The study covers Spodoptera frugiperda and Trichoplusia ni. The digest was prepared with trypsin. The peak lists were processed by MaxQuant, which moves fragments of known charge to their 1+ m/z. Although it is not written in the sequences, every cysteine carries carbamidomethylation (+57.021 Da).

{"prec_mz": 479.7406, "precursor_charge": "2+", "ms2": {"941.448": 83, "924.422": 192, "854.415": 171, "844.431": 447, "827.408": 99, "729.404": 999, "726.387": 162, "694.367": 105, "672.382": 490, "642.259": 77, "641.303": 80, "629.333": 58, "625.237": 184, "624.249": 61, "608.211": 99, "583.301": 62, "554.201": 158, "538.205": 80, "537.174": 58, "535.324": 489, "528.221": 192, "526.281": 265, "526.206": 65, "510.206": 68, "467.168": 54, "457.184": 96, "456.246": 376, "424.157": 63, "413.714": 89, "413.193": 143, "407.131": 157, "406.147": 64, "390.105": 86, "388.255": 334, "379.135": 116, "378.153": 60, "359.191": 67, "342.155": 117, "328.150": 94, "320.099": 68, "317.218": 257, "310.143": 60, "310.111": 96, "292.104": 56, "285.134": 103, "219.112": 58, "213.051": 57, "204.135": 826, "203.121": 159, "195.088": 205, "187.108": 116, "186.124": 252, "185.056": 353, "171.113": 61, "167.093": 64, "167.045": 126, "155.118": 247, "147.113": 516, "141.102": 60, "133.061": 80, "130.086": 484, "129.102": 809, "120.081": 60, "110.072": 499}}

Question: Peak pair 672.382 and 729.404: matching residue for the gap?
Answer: That is a gap of 57.022, so it matches glycine (G) (residue mass 57.021).

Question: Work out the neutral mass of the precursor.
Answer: 957.467 Da. Working: subtract the proton mass 1.00728 from the m/z, then multiply by 2.

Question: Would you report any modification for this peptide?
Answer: Reportable modification: yes; deamidation on N2.

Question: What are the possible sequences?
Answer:
1. NN[+0.9840]GHFALGK (prob. 99%)

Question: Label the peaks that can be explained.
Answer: [(110.07, "immonium H"), (120.08, "immonium F"), (129.10, "y1-H2O"), (130.09, "y1-NH3"), (147.11, "y1"), (167.09, "internal-GH-CO"), (171.11, "internal-LG"), (186.12, "y2-H2O"), (187.11, "y2-NH3"), (195.09, "internal-GH"), (204.14, "y2"), (213.05, "b2-NH3"), (219.11, "internal-FA"), (285.13, "internal-HF"), (317.22, "y3"), (342.16, "internal-GHF"), (388.26, "y4"), (406.15, "b4-H2O"), (407.13, "b4-NH3"), (413.19, "internal-GHFA"), (424.16, "b4"), (457.18, "internal-N[+0.9840]GHF"), (535.32, "y5"), (554.20, "b5-NH3"), (624.25, "b6-H2O"), (625.24, "b6-NH3"), (642.26, "b6"), (672.38, "y6"), (729.40, "y7"), (827.41, "y8-NH3"), (844.43, "y8")]

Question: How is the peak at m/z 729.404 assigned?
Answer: Ion: y7. m/z: 729.404. Corresponds to the last 7 residues (GHFALGK), charge 1+.

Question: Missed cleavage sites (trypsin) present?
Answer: None present.

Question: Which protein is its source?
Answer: glutathione transferase (LOC118271633, A0A9R0DLW5, Spodoptera frugiperda), residues 140 to 148; it is shared, with other genes numbering 2.